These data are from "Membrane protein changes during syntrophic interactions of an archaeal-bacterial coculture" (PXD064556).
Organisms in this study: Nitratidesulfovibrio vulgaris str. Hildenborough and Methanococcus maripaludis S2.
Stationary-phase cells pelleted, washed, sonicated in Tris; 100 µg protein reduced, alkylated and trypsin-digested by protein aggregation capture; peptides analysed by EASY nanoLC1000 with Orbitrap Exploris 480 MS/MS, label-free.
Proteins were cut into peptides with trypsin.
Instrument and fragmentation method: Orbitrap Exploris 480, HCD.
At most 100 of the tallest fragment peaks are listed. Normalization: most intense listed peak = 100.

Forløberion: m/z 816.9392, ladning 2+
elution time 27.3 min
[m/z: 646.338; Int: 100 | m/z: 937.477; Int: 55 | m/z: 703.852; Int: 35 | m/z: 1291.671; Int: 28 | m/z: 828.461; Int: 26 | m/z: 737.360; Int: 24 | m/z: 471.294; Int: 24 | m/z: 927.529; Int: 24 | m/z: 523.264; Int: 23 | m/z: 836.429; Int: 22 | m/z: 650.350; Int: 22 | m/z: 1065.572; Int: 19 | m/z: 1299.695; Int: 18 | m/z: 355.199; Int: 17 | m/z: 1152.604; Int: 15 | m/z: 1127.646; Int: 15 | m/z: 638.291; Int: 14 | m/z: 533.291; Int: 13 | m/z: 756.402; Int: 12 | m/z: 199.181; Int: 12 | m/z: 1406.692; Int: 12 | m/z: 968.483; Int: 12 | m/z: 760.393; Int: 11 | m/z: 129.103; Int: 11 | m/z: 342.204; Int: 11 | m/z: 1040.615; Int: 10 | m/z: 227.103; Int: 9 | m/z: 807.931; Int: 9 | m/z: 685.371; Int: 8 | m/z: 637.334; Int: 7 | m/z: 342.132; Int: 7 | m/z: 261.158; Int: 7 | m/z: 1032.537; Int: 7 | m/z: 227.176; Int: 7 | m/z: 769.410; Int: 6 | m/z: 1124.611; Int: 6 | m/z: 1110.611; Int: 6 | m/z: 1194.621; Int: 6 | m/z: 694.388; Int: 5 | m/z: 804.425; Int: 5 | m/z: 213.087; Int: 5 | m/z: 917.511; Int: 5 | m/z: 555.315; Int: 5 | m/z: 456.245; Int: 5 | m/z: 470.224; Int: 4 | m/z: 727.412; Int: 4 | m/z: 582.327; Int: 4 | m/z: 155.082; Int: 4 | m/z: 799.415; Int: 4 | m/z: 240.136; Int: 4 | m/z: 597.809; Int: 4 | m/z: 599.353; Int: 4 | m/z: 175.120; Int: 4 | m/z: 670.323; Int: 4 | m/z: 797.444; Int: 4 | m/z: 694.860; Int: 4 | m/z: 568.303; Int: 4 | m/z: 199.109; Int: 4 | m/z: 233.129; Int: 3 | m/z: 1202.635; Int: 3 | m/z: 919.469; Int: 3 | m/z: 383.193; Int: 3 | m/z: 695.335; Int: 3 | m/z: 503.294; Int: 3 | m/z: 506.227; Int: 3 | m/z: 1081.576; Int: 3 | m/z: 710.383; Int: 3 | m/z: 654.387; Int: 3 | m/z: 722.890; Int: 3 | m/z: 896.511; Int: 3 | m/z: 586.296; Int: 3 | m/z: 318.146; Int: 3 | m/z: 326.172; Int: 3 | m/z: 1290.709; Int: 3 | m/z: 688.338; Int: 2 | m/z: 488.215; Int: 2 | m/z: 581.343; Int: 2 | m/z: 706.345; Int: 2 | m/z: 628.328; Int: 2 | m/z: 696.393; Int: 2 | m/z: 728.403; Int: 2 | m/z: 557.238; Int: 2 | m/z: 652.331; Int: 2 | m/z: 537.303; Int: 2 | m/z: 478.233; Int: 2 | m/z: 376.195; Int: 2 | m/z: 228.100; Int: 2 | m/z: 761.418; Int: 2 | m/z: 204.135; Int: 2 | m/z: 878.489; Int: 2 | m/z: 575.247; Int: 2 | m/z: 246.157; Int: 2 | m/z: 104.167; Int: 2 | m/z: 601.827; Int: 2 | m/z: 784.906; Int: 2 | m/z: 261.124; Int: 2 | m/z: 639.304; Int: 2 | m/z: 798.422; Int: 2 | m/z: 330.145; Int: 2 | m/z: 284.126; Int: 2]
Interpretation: ILDPEKTVVDFNSR
Certainty: 99%
Could also be: none
PTMs: none
Molecular formula: C72H117N19O24
Cleavages seen: 12 of 13
Residues the ladder does not order: N12-S13
Matched peaks: 175.12 (y1), 376.20 (y3), 523.26 (y4), 638.29 (y5), 737.36 (y6), 836.43 (y7), 937.48 (y8), 1065.57 (y9), 533.29 (y9²⁺), 1194.62 (y10), 597.81 (y10²⁺), 1291.67 (y11), 646.34 (y11²⁺), 1406.69 (y12), 703.85 (y12²⁺), 760.39 (y13²⁺), 227.18 (b2), 342.20 (b3), 568.30 (b5), 696.39 (b6), 797.44 (b7), 896.51 (b8), 1110.61 (b10), 919.47 (y8-H2O), 637.33 (y11-H2O²⁺), 695.34 (y12-NH3²⁺), 199.18 (a2), 807.93 (prec-H2O²⁺), 199.11 (internal PE-CO), 213.09 (internal DP), 227.10 (internal PE), 326.17 (internal LDP), 342.13 (internal DPE), 355.20 (internal PEK), 456.25 (internal PEKT), 470.22 (internal DPEK), 555.32 (internal PEKTV), 654.39 (internal PEKTVV)
Probable co-eluting peptide: STGPYSLVTQQPLGGK (2+, m/z 816.94): 204.14 (y2), 261.16 (y3), 471.29 (y5), 506.23 (b5), 599.35 (y6), 706.35 (b7), 727.41 (y7), 828.46 (y8), 927.53 (y9), 1040.62 (y10), 1127.65 (y11), 1290.71 (y12)